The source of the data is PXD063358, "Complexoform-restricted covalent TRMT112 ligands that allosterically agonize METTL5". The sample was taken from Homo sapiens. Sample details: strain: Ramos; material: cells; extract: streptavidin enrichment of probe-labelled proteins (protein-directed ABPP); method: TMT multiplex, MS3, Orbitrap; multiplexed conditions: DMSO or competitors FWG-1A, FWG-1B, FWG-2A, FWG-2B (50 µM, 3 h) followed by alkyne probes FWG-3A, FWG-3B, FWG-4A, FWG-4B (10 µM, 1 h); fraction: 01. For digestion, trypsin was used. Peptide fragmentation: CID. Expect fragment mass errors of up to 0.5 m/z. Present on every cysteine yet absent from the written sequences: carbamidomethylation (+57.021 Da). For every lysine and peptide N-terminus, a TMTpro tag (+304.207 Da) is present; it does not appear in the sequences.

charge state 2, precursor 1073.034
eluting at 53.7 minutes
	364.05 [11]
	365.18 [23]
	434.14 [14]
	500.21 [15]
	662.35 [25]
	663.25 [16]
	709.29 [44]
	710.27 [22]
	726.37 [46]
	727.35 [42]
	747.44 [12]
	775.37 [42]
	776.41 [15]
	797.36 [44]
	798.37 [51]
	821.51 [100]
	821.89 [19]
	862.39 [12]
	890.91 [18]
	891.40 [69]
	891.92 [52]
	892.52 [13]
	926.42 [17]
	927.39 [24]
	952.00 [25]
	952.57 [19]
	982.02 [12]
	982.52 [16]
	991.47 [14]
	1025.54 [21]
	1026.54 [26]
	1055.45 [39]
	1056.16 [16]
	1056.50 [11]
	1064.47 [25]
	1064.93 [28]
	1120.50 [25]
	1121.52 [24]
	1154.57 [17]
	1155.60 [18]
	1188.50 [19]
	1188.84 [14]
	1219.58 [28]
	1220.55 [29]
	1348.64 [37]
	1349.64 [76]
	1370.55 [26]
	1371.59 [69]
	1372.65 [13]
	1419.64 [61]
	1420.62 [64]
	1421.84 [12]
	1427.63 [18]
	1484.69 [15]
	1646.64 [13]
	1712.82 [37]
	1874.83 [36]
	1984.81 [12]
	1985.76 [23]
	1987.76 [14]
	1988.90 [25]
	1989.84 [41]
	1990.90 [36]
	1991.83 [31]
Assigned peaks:
500.21  y4
726.37  y6 +PE
797.36  y7 +A
926.42  y8 +E
1025.54  y9 +V
1154.57  y10 +E
1370.55  y12 +SE
434.14  b1 +E
662.35  b3 +NN
775.37  b4 +I
862.39  b5 +S
991.47  b6 +E
1120.50  b7 +E
1219.58  b8 +V
1348.64  b9 +E
1419.64  b10 +A
709.29  y6-NH3
747.44  a4
1064.93  precursor-NH3++
710.27  y6-NH3 iso1
776.41  b4 iso1
1420.62  b10 iso1
Best match: ENNISEEVEAPEVEPR
Certainty: 99%
Formula: C84[13C]7H146N22[15N]2O35 | Calculated monoisotopic mass: 2144.0558 Da | Backbone bonds with an ion: 10 of 15 | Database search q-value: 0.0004 | From protein: mRNA (2'-O-methyladenosine-N(6)-)-methyltransferase (PCIF1, Q9H4Z3) | Position in protein: 385-400 | Species: Homo sapiens | Residues the ladder does not order: P11-E12, V13-R16